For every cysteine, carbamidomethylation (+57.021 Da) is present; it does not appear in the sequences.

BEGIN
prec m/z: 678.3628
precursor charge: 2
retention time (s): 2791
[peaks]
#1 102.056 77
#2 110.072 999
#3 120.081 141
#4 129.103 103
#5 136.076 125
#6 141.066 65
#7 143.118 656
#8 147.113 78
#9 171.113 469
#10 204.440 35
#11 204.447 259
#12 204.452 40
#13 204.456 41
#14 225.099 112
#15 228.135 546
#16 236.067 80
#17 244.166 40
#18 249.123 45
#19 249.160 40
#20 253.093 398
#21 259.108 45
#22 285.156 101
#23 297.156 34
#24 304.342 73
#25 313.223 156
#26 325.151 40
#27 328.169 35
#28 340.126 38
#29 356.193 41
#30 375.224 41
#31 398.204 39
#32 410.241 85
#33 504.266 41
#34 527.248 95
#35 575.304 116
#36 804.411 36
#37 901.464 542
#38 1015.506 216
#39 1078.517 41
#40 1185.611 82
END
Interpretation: AVGLNPTQAEVEK, 0.99
Bond coverage: 9 of 12
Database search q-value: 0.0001
Measured neutral mass: 1354.711 Da
Ions assigned:
  102.056 imm. E
  129.103 y1-18
  143.118 a2
  147.113 y1
  171.113 b2
  228.135 b3
  285.156 internal GLN
  375.224 y3
  398.204 internal PTQA
  504.266 y4
  527.248 internal PTQAE
  575.304 y5
  804.411 y7
  901.464 y8
  1015.506 y9
  1185.611 y11

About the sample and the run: Peptides were generated by digestion with trypsin. Spectra were acquired on Q Exactive.